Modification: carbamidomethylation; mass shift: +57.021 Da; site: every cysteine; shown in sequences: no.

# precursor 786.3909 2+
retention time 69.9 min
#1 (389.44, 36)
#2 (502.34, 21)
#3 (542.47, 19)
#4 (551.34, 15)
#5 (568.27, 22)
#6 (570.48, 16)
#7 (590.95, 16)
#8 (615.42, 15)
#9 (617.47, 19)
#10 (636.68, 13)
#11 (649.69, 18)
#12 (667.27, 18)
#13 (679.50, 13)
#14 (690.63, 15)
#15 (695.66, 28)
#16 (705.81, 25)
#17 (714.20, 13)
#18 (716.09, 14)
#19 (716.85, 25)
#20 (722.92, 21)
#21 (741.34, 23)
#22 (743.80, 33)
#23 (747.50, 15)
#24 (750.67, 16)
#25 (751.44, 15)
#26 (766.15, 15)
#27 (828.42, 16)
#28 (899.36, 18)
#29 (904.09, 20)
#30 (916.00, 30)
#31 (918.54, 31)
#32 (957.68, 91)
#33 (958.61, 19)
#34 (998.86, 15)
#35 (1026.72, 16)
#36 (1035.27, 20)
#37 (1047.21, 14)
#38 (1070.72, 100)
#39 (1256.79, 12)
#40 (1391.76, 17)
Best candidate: CLDILEDYLVYR
Assignment confidence: strong, 90%
Molecular formula: C71H110N16O22S; Calculated monoisotopic mass: 1570.7701 Da; Intensity explained: 36%; Cleavages seen: 4 of 11; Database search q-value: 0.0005; Source protein: Kismet, isoform C (kis, B7Z002); Organism: Drosophila melanogaster; Measured neutral mass: 1570.767 Da; Order not fixed by the main ion series: C1-D3, D7-R12
Peak annotations: 828.42 -> y6, 957.68 -> y7, 1070.72 -> y8, 389.44 -> b3, 502.34 -> b4, 615.42 -> b5, 695.66 -> y5-H2O, 958.61 -> y7 13C

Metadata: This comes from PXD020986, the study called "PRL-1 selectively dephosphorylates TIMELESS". The sample derives from Drosophila melanogaster. Conditions of this sample: strain: S2; material: cells, immunoprecipitated gel band. The sample was digested using trypsin. Which instrument and fragmentation? LTQ Orbitrap Elite and CID. Fragment masses are of low resolution, good to about 0.5 m/z.